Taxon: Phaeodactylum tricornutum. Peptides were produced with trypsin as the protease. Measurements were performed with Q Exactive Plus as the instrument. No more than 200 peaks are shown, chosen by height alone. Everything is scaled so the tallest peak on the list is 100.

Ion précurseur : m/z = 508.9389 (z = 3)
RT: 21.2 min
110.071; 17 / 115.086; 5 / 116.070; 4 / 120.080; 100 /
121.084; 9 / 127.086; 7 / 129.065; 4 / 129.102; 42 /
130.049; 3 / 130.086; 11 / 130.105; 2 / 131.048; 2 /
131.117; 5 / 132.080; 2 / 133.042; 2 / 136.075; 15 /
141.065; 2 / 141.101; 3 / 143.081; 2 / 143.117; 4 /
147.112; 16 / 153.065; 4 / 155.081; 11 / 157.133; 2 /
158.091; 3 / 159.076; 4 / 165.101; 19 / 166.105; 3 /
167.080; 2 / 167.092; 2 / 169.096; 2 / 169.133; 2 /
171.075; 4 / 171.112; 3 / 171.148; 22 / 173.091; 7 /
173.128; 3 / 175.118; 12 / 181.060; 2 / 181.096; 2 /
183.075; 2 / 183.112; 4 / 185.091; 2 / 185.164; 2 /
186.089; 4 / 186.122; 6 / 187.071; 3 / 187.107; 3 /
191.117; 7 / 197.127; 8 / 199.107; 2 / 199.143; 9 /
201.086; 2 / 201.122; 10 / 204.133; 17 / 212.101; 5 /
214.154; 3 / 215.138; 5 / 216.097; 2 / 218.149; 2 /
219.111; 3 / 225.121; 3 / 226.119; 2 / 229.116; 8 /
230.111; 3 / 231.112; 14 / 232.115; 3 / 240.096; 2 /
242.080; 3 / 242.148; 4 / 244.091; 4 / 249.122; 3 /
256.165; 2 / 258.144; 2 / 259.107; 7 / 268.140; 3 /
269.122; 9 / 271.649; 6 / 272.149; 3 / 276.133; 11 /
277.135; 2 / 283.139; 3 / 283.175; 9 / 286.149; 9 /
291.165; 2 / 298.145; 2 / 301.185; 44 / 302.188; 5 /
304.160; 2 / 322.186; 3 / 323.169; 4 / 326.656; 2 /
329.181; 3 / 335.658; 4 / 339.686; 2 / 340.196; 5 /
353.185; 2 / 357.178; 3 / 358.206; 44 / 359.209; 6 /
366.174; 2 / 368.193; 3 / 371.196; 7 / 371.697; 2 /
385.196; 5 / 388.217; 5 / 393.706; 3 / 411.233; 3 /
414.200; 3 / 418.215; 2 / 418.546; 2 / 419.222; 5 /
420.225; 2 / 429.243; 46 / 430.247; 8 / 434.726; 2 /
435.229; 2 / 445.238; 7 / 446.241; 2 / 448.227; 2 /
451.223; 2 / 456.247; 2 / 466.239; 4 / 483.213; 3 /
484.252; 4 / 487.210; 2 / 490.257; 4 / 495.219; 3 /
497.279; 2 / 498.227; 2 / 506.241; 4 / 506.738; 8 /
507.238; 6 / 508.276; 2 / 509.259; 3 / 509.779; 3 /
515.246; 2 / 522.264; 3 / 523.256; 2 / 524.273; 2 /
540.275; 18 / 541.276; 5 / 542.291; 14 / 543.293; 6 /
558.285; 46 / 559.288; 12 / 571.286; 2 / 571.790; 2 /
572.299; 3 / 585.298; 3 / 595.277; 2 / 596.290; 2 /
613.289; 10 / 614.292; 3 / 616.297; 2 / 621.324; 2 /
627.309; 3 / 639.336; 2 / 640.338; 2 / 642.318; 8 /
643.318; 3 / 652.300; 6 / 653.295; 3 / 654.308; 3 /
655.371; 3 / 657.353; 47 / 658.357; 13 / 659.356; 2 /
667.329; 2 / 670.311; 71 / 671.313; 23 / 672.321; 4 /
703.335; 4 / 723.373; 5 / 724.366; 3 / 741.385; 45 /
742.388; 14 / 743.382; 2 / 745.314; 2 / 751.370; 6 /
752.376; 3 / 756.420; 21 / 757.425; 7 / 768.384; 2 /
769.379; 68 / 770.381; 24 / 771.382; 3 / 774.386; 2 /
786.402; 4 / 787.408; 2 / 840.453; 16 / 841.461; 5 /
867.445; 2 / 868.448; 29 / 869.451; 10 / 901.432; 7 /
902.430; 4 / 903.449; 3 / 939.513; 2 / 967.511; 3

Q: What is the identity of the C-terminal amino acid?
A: K, that is, lysine.

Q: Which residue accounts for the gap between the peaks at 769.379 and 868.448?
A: Peak-to-peak difference 99.069; matches valine (V), residue mass 99.068.

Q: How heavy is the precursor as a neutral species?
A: (m/z − 1.00728) × 3 = 1523.795 Da.

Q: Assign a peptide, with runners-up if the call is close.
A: ERPTEGVVVEAGPGK
Estimated confidence: 0.99

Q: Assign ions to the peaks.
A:
147.112 → y1
204.133 → y2
301.185 → y3
358.206 → y4
429.243 → y5
558.285 → y6
657.353 → y7
329.181 → y7^2
756.420 → y8
286.149 → b2
484.252 → b4
613.289 → b5
670.311 → b6
335.658 → b6^2
769.379 → b7
385.196 → b7^2
868.448 → b8
434.726 → b8^2
967.511 → b9
129.102 → y1-H2O
130.086 → y1-NH3
186.122 → y2-H2O
187.107 → y2-NH3
283.175 → y3-H2O
340.196 → y4-H2O
540.275 → y6-H2O
639.336 → y7-H2O
268.140 → b2-H2O
269.122 → b2-NH3
366.174 → b3-NH3
466.239 → b4-H2O
595.277 → b5-H2O
298.145 → b5-H2O^2
652.300 → b6-H2O
326.656 → b6-H2O^2
751.370 → b7-H2O
585.298 → a5
642.318 → a6
741.385 → a7
840.453 → a8
127.086 → int. GP-CO
129.065 → int. AG
155.081 → int. GP
159.076 → int. EG-CO
171.112 → int. PT-CO
171.148 → int. VV-CO
173.091 → int. EA-CO
181.096 → int. PT-H2O
183.075 → int. EA-H2O
187.071 → int. EG
199.107 → int. PT
199.143 → int. VV
201.086 → int. EA
201.122 → int. VE-CO
212.101 → int. GPG
226.119 → int. AGP
229.116 → int. VE
256.165 → int. GVV
283.139 → int. AGPG
357.178 → int. VEAG
130.105 → y1-H2O+i
302.188 → y3+i
359.209 → y4+i
430.247 → y5+i
435.229 → b8^2+i
541.276 → y6-H2O+i
559.288 → y6+i
614.292 → b5+i
643.318 → a6+i
658.357 → y7+i
659.356 → y7+2i
671.313 → b6+i
672.321 → b6+2i
742.388 → a7+i
752.376 → b7-H2O+i
757.425 → y8+i
770.381 → b7+i
771.382 → b7+2i
841.461 → a8+i
869.451 → b8+i

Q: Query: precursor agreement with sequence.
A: From the calculated m/z, 508.9387, an error of +0.3 ppm follows.

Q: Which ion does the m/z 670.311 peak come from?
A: Ion: b6. m/z: 670.311. Corresponds to the first 6 residues (ERPTEG), charge 1+.

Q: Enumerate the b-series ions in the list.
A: b2, b4, b5, b6, b7, b8 and b9.